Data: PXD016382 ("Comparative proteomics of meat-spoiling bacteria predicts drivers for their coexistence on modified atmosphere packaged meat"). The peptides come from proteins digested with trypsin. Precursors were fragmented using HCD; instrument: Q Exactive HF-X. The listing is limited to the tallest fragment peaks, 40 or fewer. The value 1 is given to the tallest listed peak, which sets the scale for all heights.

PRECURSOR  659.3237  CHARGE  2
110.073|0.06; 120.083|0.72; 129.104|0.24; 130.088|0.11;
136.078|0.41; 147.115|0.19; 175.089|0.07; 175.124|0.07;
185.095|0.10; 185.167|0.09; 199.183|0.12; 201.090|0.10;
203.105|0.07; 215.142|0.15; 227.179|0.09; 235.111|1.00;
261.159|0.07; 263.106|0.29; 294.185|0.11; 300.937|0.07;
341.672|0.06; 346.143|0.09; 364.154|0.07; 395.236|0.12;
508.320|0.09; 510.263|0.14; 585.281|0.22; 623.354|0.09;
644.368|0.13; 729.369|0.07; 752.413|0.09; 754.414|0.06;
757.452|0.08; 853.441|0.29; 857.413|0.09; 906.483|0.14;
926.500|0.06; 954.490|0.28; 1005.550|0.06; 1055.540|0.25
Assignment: DFTTTEDLTFK (confidence 99%)
Molecular formula: C59H88N12O22
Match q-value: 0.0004
From protein: DUF4357 domain-containing protein (RAK27_13200, A0AAW9K5Y7)
Residues: 222-232
Measured neutral mass: 1316.633 Da
Residues the ladder does not order: D1-F2, T5-E6
Fragment ions: 235.111 -> a2, 120.083 -> immonium F, 853.441 -> y7, 263.106 -> b2, 954.490 -> y8, 1055.540 -> y9, 129.104 -> y1-H2O, 147.115 -> y1, 215.142 -> LT internal, 395.236 -> y3, 130.088 -> y1-NH3, 294.185 -> y2, 185.095 -> TT-H2O internal, 346.143 -> b3-H2O, 508.320 -> y4, 623.354 -> y5, 364.154 -> b3, 203.105 -> TT internal